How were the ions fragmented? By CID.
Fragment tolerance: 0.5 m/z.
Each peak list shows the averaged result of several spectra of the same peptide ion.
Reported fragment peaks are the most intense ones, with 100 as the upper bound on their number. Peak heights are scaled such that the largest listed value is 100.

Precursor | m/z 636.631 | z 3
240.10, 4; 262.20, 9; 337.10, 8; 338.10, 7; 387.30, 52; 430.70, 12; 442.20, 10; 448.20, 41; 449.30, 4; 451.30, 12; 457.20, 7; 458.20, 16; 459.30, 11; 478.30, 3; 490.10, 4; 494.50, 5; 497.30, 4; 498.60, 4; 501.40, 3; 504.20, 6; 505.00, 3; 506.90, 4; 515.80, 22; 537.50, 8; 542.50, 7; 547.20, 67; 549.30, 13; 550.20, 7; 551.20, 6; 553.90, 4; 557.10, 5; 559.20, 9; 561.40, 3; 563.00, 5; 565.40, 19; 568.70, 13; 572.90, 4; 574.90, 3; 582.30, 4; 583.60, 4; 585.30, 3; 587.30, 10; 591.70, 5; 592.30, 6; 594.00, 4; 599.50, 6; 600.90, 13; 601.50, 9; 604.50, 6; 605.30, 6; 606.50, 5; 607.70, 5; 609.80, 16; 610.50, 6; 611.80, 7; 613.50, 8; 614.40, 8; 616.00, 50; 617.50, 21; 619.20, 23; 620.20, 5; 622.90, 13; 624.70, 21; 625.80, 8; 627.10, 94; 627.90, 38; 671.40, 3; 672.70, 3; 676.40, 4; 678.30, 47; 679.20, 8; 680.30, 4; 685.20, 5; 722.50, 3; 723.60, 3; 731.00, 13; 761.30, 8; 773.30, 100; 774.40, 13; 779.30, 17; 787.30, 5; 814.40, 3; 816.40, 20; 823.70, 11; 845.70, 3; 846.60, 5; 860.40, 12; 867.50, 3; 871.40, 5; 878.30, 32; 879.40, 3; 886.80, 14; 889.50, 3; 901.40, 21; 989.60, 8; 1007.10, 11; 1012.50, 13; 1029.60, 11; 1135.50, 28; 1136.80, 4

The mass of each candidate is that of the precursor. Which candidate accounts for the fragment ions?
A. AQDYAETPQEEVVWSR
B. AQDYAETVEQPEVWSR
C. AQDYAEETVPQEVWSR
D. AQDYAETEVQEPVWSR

Best fit: B

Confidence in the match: 99%
Explained peaks: y2 = 262.20, y6(2+) = 387.30, b8-H2O(2+) = 430.70, y3 = 448.20, y3 iso1 = 449.30, y7(2+) = 451.30, b4 = 478.30, b9(2+) = 504.20, y8(2+) = 515.80, y4 = 547.20, b5 = 549.30, b10-H2O(2+) = 559.20, y9(2+) = 565.40, b10(2+) = 568.70, y10(2+) = 616.00, y5 = 676.40, b6 = 678.30, b6 iso1 = 679.20, b13(2+) = 731.00, b7-H2O = 761.30, y6 = 773.30, y6 iso1 = 774.40, b7 = 779.30, b14(2+) = 823.70, b8 = 878.30, b8 iso1 = 879.40, y7 = 901.40, b10 = 1135.50